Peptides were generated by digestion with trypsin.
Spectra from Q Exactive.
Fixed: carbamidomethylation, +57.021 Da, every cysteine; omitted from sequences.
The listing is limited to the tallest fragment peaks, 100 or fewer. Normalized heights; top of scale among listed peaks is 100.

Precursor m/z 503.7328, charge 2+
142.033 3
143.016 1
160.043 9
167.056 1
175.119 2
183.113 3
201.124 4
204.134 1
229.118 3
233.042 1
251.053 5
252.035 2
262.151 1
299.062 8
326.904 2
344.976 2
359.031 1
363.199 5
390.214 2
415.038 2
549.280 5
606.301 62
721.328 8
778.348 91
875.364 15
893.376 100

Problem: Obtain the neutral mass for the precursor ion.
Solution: 1005.451 Da, which is the difference m/z − 1.00728 multiplied by 2.

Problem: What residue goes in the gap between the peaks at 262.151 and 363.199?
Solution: Peak-to-peak difference 101.048; matches threonine (T), residue mass 101.048.

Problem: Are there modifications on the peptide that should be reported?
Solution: No reportable modification.

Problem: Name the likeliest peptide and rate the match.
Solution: LDGDGWTSR
Estimated probability: 0.99

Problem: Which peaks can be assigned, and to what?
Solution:
* 175.119 = y1
* 201.124 = a2
* 229.118 = b2
* 262.151 = y2
* 363.199 = y3
* 549.280 = y4
* 606.301 = y5
* 721.328 = y6
* 778.348 = y7
* 875.364 = y8-H2O
* 893.376 = y8

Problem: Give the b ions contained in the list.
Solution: b2.

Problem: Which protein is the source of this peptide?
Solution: Calreticulin (CALR, P27797), residues 28 to 36.

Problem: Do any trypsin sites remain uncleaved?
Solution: Missed sites: 0.